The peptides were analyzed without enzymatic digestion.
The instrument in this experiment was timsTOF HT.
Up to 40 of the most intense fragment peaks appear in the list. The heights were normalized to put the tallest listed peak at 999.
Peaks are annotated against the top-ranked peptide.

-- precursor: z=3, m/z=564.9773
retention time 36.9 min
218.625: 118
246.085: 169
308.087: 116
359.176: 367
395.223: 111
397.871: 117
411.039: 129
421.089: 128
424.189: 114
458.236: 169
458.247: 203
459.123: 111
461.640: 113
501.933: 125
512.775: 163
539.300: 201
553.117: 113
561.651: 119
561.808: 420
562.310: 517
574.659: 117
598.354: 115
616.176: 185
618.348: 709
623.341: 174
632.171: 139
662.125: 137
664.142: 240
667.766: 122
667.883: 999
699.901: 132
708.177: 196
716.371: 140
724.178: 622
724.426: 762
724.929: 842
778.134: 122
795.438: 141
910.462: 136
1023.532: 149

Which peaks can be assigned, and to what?
359.176 [b3], 458.247 [b4], 561.808 [y10(2+)], 562.310 [y10(2+) isotope], 618.348 [y11(2+)], 667.883 [y12(2+)], 716.371 [y6], 724.426 [y13(2+)], 724.929 [y13(2+) isotope], 910.462 [y8], 1023.532 [y9]

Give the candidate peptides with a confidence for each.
{"NMIVIVLGHHLGKDF": "firm, 99%"}